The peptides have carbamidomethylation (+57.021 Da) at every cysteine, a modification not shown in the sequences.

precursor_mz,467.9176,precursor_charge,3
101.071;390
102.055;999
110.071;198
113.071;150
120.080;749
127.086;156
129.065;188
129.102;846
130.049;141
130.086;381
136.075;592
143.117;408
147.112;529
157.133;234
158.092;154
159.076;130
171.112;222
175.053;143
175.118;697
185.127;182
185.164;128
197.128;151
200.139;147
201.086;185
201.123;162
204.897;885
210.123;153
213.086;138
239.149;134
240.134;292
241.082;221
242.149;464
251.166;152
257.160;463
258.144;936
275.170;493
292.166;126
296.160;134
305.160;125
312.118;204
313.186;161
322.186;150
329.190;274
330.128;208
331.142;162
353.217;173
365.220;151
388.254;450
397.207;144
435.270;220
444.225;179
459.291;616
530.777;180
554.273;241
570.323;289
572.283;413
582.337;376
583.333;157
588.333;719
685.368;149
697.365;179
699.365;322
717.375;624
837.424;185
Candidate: [+42.0106]-CKLAGLEEALQK
Match confidence: probable
Other contenders: none
Mods: acetylation on the N-terminus | Formula: C60H104N16O20S | Theoretical neutral mass: 1400.7334 Da | Mass error: -1.7 ppm | Order not shown by the fragments: C1-K2, A4-G5
Peak labels: {"102.055": "immonium E", "258.144": "y2-NH3", "129.102": "y1-H2O", "588.333": "y5", "717.375": "y6", "459.291": "y4", "147.112": "y1", "275.170": "y2", "242.149": "internal LAG", "257.160": "y2-H2O", "388.254": "y3", "572.283": "b5", "101.071": "immonium Q", "130.086": "y1-NH3", "699.365": "y6-H2O", "570.323": "y5-H2O", "554.273": "b5-H2O", "330.128": "internal EEA", "312.118": "internal EEA-H2O", "444.225": "b3", "331.142": "b2", "313.186": "internal ALQ", "685.368": "b6", "175.053": "a1"}

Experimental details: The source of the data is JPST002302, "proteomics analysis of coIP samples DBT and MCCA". The sample is from Mus musculus. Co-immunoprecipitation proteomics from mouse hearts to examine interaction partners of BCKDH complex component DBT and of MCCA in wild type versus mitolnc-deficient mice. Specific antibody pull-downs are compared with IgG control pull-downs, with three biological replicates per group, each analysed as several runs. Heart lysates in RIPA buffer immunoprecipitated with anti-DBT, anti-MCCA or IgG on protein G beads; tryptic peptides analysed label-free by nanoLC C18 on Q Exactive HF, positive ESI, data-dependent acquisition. The digesting enzyme was trypsin. The data were collected using HCD fragmentation.